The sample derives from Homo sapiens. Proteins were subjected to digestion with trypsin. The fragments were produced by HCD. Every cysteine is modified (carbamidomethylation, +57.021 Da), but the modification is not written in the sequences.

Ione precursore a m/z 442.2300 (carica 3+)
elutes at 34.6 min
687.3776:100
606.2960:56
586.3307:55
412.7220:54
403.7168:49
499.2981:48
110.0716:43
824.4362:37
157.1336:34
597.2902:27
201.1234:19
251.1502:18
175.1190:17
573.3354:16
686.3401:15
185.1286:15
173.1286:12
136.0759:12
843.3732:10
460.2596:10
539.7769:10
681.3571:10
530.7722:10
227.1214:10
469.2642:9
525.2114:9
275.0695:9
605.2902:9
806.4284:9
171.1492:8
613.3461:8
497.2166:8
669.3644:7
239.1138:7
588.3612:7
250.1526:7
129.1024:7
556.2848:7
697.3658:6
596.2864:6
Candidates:
#1 [+43.0058]-LACIHTSPLNR 99%
Elemental formula: C55H93N19O17S; Calculated mass: 1323.6718 Da; Mass error: -2.7 ppm; Bond coverage: 6 of 10; Source protein: Sperm acrosome membrane-associated protein 1 (SPACA1, Q9HBV2); Residues: 136-146; Neutral mass: 1323.668 Da
Annotated peaks:
ion	m/z
immonium H	110.0716
a1	129.1024
y1	175.1190
int HT	239.1138
y4++	250.1526
int IH	251.1502
y7-H2O++	403.7168
y7++	412.7220
y8-H2O++	460.2596
y8++	469.2642
y4	499.2981
y5	586.3307
y6-H2O	669.3644
y6	687.3776
y7-H2O	806.4284
y7	824.4362